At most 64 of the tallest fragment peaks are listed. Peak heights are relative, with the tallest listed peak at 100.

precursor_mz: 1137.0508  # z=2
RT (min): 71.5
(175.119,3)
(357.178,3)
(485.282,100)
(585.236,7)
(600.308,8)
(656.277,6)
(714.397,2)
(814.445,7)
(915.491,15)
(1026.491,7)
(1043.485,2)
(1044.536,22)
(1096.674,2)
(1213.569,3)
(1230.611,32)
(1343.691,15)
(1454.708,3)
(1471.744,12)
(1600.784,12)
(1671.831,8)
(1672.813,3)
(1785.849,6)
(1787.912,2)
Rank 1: GLGEMNAEQLWETTLDPNVR (99%)
PTMs: none; Molecular formula: C97H153N27O34S; Mass error: +3.4 ppm; Intensity explained: 94%; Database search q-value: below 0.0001; Source protein: DNA gyrase subunit B (gyrB, Q57FP6); Species: Brucella abortus; Precursor neutral mass: 2272.087 Da
Fragment annotation:
(175.119,3) <y1>
(357.178,3) <b4>
(485.282,100) <y4>
(585.236,7) <b6-17>
(600.308,8) <y5>
(656.277,6) <b7-17>
(714.397,2) <unassigned>
(814.445,7) <y7>
(915.491,15) <y8>
(1026.491,7) <unassigned>
(1043.485,2) <b10>
(1044.536,22) <y9>
(1096.674,2) <unassigned>
(1213.569,3) <y10-17>
(1230.611,32) <y10>
(1343.691,15) <y11>
(1454.708,3) <y12-17>
(1471.744,12) <y12>
(1600.784,12) <y13>
(1671.831,8) <y14>
(1672.813,3) <unassigned>
(1785.849,6) <y15>
(1787.912,2) <unassigned>

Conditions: Sample species: Brucella abortus. Protein cleavage by trypsin. Instrument of acquisition: Q Exactive.